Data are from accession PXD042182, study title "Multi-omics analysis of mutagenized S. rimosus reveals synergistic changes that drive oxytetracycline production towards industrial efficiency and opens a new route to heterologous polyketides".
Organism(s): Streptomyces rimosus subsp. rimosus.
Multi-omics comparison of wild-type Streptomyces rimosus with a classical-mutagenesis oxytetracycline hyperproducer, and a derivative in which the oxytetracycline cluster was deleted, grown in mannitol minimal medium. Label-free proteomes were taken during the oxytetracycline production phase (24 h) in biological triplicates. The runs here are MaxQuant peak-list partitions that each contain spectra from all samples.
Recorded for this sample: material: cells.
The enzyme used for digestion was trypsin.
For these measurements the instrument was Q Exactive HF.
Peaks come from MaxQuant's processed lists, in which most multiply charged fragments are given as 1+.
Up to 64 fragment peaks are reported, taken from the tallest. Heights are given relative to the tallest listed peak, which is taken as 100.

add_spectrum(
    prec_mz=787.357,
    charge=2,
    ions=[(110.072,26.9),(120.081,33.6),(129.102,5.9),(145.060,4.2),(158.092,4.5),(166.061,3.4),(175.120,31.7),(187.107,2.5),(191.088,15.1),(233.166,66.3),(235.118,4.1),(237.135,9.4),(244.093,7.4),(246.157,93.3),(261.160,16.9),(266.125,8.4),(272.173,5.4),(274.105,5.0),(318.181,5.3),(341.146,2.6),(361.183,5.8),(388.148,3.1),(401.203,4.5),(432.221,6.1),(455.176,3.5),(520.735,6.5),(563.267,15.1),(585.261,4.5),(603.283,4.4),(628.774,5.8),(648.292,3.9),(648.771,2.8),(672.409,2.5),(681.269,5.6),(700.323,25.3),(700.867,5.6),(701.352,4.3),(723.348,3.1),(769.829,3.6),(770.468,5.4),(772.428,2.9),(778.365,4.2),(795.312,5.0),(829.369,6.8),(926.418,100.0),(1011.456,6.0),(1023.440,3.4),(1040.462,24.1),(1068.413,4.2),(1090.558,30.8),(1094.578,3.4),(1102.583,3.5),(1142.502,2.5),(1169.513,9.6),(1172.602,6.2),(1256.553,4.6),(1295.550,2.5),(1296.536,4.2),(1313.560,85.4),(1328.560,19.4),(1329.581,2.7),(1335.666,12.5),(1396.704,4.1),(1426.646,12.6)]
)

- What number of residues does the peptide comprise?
  A total of 14 residues.

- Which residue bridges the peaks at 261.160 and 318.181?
  The spacing of 57.021 matches glycine (G), whose residue mass is 57.021.

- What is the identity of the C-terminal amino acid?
  Residue: arginine (R).

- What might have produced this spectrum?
  FIGSENPEHMADAR [0.99]

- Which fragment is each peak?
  {"y1": 175.12, "y2": 246.16, "y3": 361.18, "y4": 432.22, "y5": 563.27, "y6": 700.32, "y7": 829.37, "y8": 926.42, "y9": 1040.46, "y9(2+)": 520.74, "y10": 1169.51, "y10(2+)": 585.26, "y11": 1256.55, "y11(2+)": 628.77, "y12": 1313.56, "y13": 1426.65, "b2": 261.16, "b3": 318.18, "b6": 648.29, "b9": 1011.46, "b10": 1142.50, "b12": 1328.56, "y1-NH3": 158.09, "y9-NH3": 1023.44, "y12-H2O": 1295.55, "y12-NH3": 1296.54, "y12-NH3(2+)": 648.77, "a2": 233.17, "precursor-H2O(2+)": 778.37, "int(GS)": 145.06, "int(EN)": 244.09, "int(GSE)": 274.11, "int(ENP)": 341.15, "int(GSEN)": 388.15, "int(HMAD)": 455.18, "int(PEHMAD)": 681.27, "immonium H": 110.07, "immonium F": 120.08}

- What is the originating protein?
  Haloacid dehalogenase-like hydrolase (SRIMR7_21455, A0ABY3Z5C3), residues 124 to 137.

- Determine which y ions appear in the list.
  y1, y2, y3, y4, y5, y6, y7, y8, y9, y10, y11, y12 and y13.

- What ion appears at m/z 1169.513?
  For m/z 1169.513, the assignment is y10: the last 10 residues (ENPEHMADAR), charge 1+.